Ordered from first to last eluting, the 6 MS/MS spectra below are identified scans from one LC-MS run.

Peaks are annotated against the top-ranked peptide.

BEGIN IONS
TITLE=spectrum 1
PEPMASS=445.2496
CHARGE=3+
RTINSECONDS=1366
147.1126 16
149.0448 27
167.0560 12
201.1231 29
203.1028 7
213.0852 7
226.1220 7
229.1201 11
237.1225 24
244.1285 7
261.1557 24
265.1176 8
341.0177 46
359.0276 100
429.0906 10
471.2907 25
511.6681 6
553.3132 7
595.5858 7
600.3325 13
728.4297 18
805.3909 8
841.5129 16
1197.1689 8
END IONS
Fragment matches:
147.11: y1
261.16: y2
471.29: y4
600.33: y5
728.43: y6
841.51: y7
553.31: y9^2
229.12: b2
244.13: y2-NH3
201.12: a2
Top hit: VETYLKEPINK (high, 99%)
Monoisotopic mass: 1332.7289 Da | Explained intensity: 37%

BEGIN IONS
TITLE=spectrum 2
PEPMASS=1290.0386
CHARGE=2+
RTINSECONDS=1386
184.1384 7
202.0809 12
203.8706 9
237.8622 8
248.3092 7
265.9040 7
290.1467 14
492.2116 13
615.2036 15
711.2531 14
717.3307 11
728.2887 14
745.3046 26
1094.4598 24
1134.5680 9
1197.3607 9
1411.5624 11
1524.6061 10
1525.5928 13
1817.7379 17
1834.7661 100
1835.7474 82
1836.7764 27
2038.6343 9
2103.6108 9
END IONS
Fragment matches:
290.15: y2
492.21: y4
1094.46: y9
1524.61: y13
1834.77: y16
202.08: b2
745.30: b7
1817.74: y16-NH3
615.20: b6-NH3
728.29: b7-NH3
Top hit: NSSNDNIPNVNNSDNC[+57.0215]NLTSDDR (fairly high, 90%)
Monoisotopic mass: 2578.0586 Da | Explained intensity: 51%

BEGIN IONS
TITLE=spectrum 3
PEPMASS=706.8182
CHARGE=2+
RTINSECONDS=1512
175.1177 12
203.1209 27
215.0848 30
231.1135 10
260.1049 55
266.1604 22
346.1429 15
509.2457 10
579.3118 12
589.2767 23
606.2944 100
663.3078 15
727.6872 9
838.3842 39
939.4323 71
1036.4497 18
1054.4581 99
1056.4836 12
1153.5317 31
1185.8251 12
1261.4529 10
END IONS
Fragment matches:
175.12: y1
509.25: y4
606.29: y5
838.38: y7
939.43: y8
1054.46: y9
1153.53: y10
260.10: b3
589.28: y5-NH3
1036.45: y9-H2O
203.12: internal MV-CO
231.11: internal MV
346.14: internal MVD
Top hit: GAMVDTMTPGYNR (high, 99%)
Monoisotopic mass: 1411.6224 Da | Explained intensity: 81%

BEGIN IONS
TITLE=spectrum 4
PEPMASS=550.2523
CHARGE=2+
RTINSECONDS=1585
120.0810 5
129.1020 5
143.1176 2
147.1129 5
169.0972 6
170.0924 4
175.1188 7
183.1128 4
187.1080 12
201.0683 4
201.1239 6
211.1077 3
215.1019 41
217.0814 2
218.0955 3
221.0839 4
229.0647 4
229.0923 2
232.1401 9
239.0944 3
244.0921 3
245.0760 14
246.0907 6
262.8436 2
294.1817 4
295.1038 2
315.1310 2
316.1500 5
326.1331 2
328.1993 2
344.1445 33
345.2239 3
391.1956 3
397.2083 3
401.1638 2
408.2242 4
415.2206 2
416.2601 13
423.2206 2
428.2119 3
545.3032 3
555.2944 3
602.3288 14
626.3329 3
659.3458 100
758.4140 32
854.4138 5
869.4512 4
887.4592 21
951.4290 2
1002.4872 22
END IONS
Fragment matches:
147.11: y1
294.18: y2
408.22: y3
555.29: y4
626.33: y5
854.41: y7
246.09: b2
129.10: y1-H2O
391.20: y3-NH3
951.43: y8-NH3
229.06: b2-NH3
218.10: a2
120.08: immonium F
Top hit: MNNNAFNFK (fairly high, 90%)
Monoisotopic mass: 1098.4917 Da | Explained intensity: 11%

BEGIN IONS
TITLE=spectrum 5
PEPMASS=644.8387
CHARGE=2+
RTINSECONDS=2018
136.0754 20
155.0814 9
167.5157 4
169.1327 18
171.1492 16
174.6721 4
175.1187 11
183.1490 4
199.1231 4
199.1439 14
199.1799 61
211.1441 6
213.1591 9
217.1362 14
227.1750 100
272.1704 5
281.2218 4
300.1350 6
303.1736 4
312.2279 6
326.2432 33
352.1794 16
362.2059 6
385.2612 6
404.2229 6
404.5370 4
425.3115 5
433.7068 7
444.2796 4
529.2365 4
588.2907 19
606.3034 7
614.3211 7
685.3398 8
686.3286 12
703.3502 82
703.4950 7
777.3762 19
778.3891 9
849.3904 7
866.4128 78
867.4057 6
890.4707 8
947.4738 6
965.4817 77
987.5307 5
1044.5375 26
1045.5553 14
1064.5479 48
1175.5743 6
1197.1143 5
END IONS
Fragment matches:
175.12: y1
272.17: y2
385.26: y3
614.32: y5
777.38: y6
890.47: y7
987.53: y8
1044.54: y9
1175.57: y10
588.29: y10^2
217.14: a2
136.08: immonium Y
Top hit: IMGPIYNDIPR (high, 99%)
Monoisotopic mass: 1287.6645 Da | Explained intensity: 17%

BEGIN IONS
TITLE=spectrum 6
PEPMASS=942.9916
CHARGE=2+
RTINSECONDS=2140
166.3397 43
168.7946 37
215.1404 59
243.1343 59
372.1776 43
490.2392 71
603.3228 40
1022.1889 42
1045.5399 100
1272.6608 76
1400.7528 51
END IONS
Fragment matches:
490.24: y4
603.32: y5
1045.54: y9
1272.66: y11
243.13: b2
372.18: b3
215.14: a2
Top hit: LEELQNISQNILSNNR (fairly high, 90%)
Monoisotopic mass: 1883.9701 Da | Explained intensity: 72%

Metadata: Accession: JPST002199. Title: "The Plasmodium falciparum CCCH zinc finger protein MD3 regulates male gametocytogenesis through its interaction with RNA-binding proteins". Sample details: organism: Plasmodium falciparum. The digest was prepared with trypsin. Fragmentation used: HCD.